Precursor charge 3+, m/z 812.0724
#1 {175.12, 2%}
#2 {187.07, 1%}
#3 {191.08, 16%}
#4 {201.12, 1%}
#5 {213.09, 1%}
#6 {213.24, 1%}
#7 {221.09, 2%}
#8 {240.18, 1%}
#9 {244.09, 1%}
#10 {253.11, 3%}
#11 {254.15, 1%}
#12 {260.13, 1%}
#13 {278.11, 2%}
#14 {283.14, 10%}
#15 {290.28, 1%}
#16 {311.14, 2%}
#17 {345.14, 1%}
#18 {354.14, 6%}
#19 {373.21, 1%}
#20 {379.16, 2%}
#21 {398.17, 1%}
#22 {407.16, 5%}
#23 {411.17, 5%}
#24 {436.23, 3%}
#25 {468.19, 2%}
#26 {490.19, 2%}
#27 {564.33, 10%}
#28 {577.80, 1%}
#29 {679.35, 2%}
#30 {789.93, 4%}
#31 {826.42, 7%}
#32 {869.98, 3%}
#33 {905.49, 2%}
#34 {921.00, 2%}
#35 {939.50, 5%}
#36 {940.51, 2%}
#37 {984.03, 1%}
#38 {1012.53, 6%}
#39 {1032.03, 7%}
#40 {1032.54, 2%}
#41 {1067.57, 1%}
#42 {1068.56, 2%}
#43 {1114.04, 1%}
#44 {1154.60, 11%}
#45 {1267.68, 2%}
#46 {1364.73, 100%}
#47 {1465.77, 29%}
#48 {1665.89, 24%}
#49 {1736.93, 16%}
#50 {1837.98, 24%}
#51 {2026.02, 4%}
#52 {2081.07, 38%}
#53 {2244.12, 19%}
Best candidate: [+43.0058]-FYGGETASLTPLSQLFDKFNR
How sure: probable, 85%
Molecular formula: C111H164N28O34
Theoretical neutral mass: 2433.1965 Da
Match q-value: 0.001
Source protein: Rab GDP dissociation inhibitor (NEMVEDRAFT_v1g163393, A7RW44)
Protein positions: 38-58
Organism: Nematostella vectensis
Measured neutral mass: 2433.195 Da
Matched peaks:
- y11, 1364.73
- y19, 2081.07
- y12, 1465.77
- y16, 1837.98
- y14, 1665.89
- y20, 2244.12
- b1, 191.08
- y15, 1736.93
- y9, 1154.60
- y4, 564.33
- y19-H2O++, 1032.03
- y6, 826.42
- b2, 354.14
- y18++, 1012.53
- int. YGGE, 407.16
- y7, 939.50
- b3, 411.17
- y13++, 789.93
- y3, 436.23
- int. YG, 221.09
- int. YGG, 278.11
- b4, 468.19
- y1, 175.12
- y10, 1267.68
- y5, 679.35
- y17++, 984.03
- int. SL, 201.12
- int. GGET, 345.14
- y8, 1067.57
- int. GGE, 244.09
- y9++, 577.80
- int. GE, 187.07
- y20-NH3++, 1114.04
- int. TASL, 373.21
- int. TAS, 260.13

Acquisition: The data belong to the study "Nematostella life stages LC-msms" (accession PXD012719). Sample species: Nematostella vectensis. Proteins were subjected to digestion with trypsin. The instrument in this experiment was Q Exactive. Fragments with a clear isotope pattern were recalculated as singly charged ions.